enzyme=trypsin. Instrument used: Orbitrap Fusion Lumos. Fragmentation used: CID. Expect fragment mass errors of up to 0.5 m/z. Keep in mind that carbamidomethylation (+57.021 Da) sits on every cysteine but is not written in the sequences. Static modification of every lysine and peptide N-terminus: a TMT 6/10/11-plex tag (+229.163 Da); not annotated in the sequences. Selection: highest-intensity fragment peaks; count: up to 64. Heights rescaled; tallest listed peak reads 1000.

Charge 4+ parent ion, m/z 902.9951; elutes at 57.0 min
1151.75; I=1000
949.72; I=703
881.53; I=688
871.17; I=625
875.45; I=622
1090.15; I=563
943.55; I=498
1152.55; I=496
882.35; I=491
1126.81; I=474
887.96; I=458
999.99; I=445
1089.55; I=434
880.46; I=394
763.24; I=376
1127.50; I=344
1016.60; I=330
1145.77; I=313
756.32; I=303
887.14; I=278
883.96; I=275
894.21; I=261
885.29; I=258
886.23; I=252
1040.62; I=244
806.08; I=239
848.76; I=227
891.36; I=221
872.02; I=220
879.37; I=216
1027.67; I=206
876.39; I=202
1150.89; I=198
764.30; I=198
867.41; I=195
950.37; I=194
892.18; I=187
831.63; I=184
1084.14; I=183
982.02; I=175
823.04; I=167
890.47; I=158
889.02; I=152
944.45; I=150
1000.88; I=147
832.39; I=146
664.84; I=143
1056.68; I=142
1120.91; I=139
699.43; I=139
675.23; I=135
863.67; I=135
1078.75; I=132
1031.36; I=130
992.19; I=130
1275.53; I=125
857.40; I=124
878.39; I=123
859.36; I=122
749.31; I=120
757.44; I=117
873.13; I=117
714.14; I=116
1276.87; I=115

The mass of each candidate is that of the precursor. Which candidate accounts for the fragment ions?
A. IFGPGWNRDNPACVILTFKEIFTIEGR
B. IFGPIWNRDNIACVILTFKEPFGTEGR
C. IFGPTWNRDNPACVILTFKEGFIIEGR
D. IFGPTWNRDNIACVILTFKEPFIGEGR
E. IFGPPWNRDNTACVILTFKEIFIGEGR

B. Match counts for b and y ions: 7 for A, 22 for B, 8 for C, 6 for D and 8 for E.

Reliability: 99%
Identified fragments:
mz,ion
664.84,b9++
763.24,y7
764.30,y7 M+1
894.21,b13++
943.55,b6 or b14++
949.72,b20+++
992.19,y15++
999.99,b15++
1027.67,y16++
1040.62,b7-NH3 or y25+++
1056.68,b16++
1126.81,b25+++
1145.77,b26+++
1276.87,y20++